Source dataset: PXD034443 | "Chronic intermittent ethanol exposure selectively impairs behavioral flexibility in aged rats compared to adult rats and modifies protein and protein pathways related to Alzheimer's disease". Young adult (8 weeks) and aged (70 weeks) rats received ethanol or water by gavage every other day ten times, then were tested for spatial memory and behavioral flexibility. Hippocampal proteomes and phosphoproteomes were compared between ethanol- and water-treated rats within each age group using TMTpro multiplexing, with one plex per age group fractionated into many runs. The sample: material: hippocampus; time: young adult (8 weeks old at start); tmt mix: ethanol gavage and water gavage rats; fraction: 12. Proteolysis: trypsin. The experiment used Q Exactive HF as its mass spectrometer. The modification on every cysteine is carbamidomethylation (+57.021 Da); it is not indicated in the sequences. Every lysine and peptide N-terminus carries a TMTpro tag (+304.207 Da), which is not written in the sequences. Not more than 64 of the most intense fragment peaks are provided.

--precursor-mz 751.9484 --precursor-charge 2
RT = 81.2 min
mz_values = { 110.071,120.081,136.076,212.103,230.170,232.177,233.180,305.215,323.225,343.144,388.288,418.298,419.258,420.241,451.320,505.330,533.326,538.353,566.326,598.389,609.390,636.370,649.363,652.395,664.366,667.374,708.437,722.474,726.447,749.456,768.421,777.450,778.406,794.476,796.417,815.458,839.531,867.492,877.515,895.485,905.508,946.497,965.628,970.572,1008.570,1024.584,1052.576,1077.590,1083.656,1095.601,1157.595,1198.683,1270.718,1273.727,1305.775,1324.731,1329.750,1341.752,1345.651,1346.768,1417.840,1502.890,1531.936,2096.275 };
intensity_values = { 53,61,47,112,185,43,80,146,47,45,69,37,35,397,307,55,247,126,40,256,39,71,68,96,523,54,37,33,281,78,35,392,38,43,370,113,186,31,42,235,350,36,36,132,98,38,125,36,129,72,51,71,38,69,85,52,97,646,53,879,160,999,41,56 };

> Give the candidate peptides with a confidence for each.
DIMIQFK
Certainty: almost certain
Also possible: n/a

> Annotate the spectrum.
1502.890 -> prec; 664.366 -> b3; 420.241 -> b1; 777.450 -> b4; 905.508 -> b5; 451.320 -> y1; 726.447 -> y3; 598.389 -> y2; 533.326 -> b2; 839.531 -> y4; 305.215 -> intact tag; 970.572 -> y5; 1083.656 -> y6; 1052.576 -> b6; 749.456 -> a4; 636.370 -> a3; 120.081 -> imm(F); 505.330 -> a2; 877.515 -> a5; 1024.584 -> a6; 708.437 -> y3-H2O

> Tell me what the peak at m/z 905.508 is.
The ion b5 gives the peak at m/z 905.508; it corresponds to the first 5 residues (DIMIQ), charge 1+.

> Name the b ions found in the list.
b1, b2, b3, b4, b5 and b6.

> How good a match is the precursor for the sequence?
Theory gives m/z 751.9485; the error is then -0.1 ppm.

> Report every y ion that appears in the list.
y1, y2, y3, y4, y5 and y6.